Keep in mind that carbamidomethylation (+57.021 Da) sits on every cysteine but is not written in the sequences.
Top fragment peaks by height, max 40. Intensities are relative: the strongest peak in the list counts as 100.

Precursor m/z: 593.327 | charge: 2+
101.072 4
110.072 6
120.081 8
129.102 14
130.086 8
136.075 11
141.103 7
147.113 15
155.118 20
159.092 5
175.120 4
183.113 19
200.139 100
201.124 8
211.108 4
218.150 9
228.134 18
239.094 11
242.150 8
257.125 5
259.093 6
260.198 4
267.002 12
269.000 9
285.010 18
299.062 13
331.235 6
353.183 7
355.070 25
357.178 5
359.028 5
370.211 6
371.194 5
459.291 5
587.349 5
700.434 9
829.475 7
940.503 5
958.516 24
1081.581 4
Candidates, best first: no reliable match

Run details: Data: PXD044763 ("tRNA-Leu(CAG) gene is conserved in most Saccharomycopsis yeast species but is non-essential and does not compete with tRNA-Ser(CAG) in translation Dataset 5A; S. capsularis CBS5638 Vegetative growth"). The sample material stems from Saccharomycopsis capsularis. Sample conditions: strain: CBS5638; material: cells; time: 3 days (vegetative growth); medium: YPD agar. Digestion of the proteins employed trypsin. The mass spectrometer used was Q Exactive, with HCD as the fragmentation method.